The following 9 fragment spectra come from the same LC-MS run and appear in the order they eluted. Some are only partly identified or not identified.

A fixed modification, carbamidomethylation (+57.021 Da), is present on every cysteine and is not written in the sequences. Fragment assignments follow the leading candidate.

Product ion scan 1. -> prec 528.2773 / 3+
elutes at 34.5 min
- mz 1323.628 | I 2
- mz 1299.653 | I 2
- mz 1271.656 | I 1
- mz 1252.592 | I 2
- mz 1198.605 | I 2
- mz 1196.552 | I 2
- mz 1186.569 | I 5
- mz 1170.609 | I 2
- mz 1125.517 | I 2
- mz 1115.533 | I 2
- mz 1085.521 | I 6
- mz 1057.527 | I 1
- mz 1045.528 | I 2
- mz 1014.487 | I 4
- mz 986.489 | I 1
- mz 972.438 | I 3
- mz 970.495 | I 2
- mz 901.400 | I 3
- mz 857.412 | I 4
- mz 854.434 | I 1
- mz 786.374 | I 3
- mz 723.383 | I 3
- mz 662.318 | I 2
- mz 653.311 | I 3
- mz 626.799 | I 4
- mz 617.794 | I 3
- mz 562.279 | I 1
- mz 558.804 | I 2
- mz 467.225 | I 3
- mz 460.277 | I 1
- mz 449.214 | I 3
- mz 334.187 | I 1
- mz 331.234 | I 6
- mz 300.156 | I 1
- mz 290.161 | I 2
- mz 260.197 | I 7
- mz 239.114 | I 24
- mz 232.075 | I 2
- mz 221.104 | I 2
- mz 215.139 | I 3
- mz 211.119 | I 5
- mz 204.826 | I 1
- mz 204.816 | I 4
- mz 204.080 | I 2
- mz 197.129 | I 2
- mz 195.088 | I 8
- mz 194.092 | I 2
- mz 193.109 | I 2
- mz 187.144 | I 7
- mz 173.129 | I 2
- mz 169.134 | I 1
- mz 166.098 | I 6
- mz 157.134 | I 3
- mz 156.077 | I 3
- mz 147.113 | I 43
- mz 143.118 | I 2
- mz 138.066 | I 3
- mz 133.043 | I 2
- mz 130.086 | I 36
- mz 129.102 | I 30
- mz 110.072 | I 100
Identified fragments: y_1 (147.11); y_2 (260.20); y_3 (331.23); y_4 (460.28); y_11^2+ (558.80); y_14^2+ (723.38); b_2 (239.11); b_4 (467.23); b_11^2+ (562.28); b_12 (1252.59); b_12^2+ (626.80); b_13 (1323.63); b_13^2+ (662.32); y_1-H2O (129.10); y_1-NH3 (130.09); b_2-H2O (221.10); b_3-H2O (334.19); b_4-H2O (449.21); b_12-H2O^2+ (617.79); b_13-H2O^2+ (653.31); a_2 (211.12); internal TI-CO (187.14); internal TI-H2O (197.13); internal TI (215.14); internal VEA (300.16); imm(H) (110.07)
Best match: HTIDGGTRGEVEAIK (prob. 0.99)
Modified residues: none

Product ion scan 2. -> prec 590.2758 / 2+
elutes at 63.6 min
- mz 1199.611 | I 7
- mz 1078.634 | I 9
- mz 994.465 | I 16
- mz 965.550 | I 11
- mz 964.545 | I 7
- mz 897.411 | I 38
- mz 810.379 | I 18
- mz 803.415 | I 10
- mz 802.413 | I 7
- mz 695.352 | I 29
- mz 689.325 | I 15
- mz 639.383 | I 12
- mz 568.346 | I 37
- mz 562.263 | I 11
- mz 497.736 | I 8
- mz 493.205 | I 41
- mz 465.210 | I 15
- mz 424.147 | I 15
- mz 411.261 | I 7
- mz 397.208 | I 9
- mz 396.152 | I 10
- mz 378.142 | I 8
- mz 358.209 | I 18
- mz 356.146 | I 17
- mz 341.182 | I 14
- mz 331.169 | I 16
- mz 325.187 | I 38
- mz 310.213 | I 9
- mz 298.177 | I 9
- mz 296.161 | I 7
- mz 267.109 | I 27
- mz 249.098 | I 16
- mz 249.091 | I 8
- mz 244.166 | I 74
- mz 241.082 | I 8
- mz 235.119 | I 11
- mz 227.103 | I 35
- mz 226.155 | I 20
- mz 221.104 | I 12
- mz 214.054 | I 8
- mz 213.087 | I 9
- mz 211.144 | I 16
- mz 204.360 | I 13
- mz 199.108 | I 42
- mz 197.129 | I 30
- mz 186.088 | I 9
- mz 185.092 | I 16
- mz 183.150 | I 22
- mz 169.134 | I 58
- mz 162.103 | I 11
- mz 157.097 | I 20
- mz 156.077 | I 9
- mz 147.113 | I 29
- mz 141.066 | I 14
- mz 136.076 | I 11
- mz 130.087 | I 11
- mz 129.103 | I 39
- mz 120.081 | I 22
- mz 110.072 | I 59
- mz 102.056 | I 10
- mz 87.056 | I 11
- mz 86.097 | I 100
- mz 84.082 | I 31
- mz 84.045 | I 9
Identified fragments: y_5 (695.35); y_6 (810.38); y_7 (897.41); y_8 (994.47); y_8^2+ (497.74); b_3 (186.09); a_2 (87.06); imm(E-H2O) (84.05); imm(E) (102.06); imm(F) (120.08)
Best match: GGAPSDFRPEF (prob. 0.75)

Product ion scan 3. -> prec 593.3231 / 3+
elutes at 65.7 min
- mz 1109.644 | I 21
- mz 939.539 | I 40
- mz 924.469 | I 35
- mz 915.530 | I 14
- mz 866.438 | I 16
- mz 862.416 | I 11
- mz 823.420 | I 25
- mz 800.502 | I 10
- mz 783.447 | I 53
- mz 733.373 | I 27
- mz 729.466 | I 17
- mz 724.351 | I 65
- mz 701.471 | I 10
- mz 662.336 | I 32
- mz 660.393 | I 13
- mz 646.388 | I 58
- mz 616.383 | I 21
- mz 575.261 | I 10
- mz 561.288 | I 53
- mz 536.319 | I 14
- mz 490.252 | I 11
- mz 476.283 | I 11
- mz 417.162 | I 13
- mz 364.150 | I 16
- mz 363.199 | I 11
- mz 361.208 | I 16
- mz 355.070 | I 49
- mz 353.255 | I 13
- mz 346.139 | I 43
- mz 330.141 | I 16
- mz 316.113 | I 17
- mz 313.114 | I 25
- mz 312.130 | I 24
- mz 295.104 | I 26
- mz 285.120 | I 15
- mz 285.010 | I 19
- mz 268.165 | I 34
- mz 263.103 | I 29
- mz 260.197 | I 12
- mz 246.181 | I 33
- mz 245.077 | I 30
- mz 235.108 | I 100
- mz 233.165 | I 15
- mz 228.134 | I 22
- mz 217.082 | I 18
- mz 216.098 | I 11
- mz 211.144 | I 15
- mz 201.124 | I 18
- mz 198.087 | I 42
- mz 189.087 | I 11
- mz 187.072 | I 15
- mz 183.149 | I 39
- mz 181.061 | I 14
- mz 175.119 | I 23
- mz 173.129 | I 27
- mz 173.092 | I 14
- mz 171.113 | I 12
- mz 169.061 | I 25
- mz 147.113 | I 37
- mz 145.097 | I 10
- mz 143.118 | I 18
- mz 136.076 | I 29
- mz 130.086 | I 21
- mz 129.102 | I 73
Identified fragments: y_1 (147.11); y_2 (246.18); y_3 (361.21); y_4 (490.25); y_5 (561.29); y_6 (662.34); y_7 (733.37); y_8 (862.42); b_6 (616.38); b_7 (729.47); b_8 (800.50); b_9 (915.53); y_1-H2O (129.10); y_1-NH3 (130.09); a_7 (701.47)
Best match: KIFIGGLADEATAEDVK selected as M+1 (prob. 0.90)
Modified residues: none

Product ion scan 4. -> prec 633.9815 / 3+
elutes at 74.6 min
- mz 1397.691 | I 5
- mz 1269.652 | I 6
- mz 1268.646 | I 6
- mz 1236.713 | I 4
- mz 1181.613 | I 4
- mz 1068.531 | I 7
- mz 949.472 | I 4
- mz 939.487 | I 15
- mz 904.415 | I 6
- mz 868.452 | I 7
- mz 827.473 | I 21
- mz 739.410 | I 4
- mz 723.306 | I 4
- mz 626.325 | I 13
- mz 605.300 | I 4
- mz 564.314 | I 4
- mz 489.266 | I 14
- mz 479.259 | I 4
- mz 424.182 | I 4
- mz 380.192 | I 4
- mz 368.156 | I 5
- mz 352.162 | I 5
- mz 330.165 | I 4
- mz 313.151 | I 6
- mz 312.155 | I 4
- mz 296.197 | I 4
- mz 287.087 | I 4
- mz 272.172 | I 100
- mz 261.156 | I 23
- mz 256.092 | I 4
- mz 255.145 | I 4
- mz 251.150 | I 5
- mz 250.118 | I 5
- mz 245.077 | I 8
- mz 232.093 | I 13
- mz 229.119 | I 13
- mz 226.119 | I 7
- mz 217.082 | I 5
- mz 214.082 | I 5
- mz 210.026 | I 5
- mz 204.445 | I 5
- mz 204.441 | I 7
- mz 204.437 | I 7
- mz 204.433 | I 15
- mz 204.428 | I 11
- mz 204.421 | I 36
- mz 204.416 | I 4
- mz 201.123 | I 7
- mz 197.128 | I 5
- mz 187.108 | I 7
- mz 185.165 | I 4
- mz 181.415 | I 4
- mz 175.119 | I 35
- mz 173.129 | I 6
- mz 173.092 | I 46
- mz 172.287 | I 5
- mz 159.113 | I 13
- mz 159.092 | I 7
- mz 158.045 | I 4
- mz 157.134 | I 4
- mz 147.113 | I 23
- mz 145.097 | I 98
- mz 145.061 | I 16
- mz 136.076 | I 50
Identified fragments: -
Best match: unidentified

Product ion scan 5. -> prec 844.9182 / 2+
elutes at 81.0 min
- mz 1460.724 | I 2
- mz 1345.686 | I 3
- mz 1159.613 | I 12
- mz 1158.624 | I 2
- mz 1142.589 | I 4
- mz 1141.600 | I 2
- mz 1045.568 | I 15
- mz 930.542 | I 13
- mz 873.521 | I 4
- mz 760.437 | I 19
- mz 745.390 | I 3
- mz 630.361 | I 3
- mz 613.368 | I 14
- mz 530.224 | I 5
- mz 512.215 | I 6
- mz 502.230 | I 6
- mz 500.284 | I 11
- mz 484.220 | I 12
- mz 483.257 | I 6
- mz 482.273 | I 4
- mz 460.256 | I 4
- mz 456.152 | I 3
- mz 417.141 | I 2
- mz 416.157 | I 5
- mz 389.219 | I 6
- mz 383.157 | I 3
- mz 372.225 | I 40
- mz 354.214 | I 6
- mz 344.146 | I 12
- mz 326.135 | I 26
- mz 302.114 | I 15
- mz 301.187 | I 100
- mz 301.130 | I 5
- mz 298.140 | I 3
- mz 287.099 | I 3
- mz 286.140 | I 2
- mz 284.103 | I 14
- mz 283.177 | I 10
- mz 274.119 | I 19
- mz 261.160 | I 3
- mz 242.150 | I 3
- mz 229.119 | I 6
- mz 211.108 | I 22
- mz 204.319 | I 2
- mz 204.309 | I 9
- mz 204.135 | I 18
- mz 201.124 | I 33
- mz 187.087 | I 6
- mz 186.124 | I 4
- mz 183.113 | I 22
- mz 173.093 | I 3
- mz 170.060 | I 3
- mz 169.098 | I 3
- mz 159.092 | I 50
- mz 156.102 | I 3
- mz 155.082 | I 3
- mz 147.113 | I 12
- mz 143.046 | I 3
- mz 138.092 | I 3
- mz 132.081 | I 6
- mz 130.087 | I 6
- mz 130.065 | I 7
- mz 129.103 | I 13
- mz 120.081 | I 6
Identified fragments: y_1 (147.11); y_2 (204.14); y_3 (301.19); y_4 (372.23); y_5 (500.28); y_6 (613.37); y_7 (760.44); y_8 (873.52); y_9 (930.54); y_10 (1045.57); y_11 (1159.61); y_12 (1345.69); y_13 (1460.72); b_2 (229.12); b_3 (344.15); b_4 (530.22); y_1-H2O (129.10); y_1-NH3 (130.09); y_2-H2O (186.12); y_3-H2O (283.18); y_4-H2O (354.21); y_5-NH3 (483.26); y_11-NH3 (1142.59); b_2-H2O (211.11); b_3-H2O (326.14); b_4-H2O (512.22); a_2 (201.12); a_4 (502.23); internal PG (155.08); internal AP (169.10); internal LQ (242.15); internal IF (261.16); internal DW-CO (274.12); internal N(deam)GI (286.14); internal NN(deam)G (287.10); internal WN (301.13); internal DW (302.11); internal FLQ (389.22); internal DWN (416.16); internal FLQA (460.26); imm(F) (120.08); imm(W) (159.09)
Best match: EVDWNN(deam)GIFLQAPGK (prob. 0.99)
Modified residues: deamidation on N6

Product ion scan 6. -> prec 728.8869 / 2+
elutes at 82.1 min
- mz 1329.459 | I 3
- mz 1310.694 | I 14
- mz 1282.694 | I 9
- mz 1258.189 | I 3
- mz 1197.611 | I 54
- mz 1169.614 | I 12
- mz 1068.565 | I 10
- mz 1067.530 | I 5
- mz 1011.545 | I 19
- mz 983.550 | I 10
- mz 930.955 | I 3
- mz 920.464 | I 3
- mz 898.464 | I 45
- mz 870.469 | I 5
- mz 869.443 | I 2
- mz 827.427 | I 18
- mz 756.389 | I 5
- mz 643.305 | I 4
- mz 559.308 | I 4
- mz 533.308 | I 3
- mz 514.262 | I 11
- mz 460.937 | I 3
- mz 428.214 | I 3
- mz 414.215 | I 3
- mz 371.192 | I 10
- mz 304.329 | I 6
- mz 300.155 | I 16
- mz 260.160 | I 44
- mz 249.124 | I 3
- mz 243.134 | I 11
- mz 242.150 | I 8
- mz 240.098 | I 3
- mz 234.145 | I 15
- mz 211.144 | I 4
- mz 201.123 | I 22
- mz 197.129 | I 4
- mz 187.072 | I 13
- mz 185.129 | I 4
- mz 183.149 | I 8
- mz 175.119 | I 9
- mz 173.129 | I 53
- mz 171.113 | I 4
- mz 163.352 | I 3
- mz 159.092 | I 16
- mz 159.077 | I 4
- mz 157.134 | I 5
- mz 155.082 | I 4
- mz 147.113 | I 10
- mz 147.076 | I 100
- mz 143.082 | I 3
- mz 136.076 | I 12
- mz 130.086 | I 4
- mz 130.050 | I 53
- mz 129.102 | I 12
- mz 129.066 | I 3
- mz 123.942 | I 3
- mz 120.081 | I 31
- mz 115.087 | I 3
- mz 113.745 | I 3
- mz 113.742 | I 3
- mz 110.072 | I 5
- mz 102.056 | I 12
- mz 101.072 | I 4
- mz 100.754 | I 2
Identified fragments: y_1 (147.08); y_2 (260.16); y_5 (559.31); b_4 (514.26); b_5 (643.31); b_6 (756.39); b_7 (827.43); b_7^2+ (414.22); b_8 (898.46); b_9 (1011.55); b_10 (1068.57); b_11 (1197.61); b_12 (1310.69); y_1-H2O (129.07); y_1-NH3 (130.05); y_2-H2O (242.15); y_2-NH3 (243.13); y_3-H2O (371.19); y_4-H2O (428.21); a_8 (870.47); a_9 (983.55); a_11 (1169.61); a_12 (1282.69); internal AA-CO (115.09); internal AA (143.08); internal IA-CO (157.13); internal GE-CO (159.08); internal LG (171.11); internal IA (185.13); internal GE (187.07); internal LGE (300.16); imm(Q) (101.07); imm(E) (102.06)
Best match: RLEDEIAALGELQ (prob. 0.75)

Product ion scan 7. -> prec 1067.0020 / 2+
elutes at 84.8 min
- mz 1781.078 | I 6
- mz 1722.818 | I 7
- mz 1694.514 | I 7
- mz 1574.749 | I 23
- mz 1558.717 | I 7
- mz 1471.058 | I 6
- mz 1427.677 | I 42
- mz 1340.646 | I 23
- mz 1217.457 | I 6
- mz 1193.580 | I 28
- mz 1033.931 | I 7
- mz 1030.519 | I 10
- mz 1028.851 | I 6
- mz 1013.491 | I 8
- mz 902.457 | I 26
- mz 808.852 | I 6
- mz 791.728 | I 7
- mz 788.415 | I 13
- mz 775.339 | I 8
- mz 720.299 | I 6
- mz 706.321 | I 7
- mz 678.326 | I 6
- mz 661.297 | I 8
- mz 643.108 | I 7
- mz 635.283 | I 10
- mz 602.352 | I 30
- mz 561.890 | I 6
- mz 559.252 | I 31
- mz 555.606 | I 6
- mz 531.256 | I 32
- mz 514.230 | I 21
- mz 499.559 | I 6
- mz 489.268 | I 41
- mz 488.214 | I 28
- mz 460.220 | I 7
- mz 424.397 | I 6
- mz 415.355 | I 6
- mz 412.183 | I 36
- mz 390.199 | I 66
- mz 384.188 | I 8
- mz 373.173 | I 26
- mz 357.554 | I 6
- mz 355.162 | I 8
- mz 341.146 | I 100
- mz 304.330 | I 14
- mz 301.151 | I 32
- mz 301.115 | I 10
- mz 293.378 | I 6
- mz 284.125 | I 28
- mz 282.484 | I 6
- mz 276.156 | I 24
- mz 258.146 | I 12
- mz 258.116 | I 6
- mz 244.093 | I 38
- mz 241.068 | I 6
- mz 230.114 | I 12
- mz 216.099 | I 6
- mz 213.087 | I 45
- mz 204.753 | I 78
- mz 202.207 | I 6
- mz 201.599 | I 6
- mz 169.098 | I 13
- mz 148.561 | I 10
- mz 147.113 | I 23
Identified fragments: -
Best match: no peptide assigned

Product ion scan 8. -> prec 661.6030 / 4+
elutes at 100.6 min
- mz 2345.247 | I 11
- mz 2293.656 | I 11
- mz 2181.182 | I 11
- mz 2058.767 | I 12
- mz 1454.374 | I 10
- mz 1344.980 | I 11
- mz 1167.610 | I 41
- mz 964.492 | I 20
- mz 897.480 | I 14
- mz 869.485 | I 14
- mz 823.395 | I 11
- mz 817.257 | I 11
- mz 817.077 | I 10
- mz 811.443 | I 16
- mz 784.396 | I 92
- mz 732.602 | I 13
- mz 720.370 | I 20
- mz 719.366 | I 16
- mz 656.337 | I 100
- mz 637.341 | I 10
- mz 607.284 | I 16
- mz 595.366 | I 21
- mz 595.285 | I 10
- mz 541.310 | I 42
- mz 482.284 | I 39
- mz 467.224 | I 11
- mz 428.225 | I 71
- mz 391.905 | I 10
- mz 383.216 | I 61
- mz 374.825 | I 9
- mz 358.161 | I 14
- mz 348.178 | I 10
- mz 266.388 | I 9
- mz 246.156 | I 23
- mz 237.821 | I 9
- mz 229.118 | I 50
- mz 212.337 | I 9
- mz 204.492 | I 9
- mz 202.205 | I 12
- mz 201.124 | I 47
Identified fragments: y_2 (246.16); y_3 (383.22); y_4 (482.28); y_5 (595.37); y_7 (811.44); y_10 (1167.61); b_4 (428.23); b_5 (541.31); b_6 (656.34); b_7 (784.40); b_8 (897.48); a_8 (869.49); internal DL-CO (201.12); internal DL (229.12); internal DLTH (467.22)
Best match: RGVDLDQLLDLTHDQLTDLVHAR (prob. 0.99)
Modified residues: none

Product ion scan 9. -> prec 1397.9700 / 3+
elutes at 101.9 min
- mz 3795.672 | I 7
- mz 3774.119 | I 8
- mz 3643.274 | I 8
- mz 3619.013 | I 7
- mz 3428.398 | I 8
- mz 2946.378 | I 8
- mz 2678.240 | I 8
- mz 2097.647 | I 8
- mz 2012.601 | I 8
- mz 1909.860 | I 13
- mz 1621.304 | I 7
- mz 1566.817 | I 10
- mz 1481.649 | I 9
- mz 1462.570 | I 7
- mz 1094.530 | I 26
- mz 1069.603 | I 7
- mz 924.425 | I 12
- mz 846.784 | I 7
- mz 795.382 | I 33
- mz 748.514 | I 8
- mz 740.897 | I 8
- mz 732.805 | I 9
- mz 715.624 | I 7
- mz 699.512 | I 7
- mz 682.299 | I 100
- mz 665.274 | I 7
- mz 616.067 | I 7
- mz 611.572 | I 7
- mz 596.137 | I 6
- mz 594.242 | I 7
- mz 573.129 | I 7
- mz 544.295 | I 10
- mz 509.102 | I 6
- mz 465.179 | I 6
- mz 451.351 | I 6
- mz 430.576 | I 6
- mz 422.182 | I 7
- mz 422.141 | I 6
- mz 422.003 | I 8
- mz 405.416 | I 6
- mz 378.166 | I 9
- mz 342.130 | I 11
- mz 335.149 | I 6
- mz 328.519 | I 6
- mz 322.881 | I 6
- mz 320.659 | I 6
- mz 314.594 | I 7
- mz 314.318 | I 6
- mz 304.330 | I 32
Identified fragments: y_2 (335.15); y_3 (422.18); y_5 (682.30); y_6 (795.38); y_7 (924.43); y_9 (1094.53); y_12 (1481.65); b_5 (544.30); y_5-NH3 (665.27); internal PED (342.13); internal DVY (378.17)
Best match: VTLETPDGTQSFECPEDVYILDQAEEEGLELPYSCR selected as M+2 (prob. 0.55)

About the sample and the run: Protease for the digest: trypsin. MS used: Q Exactive.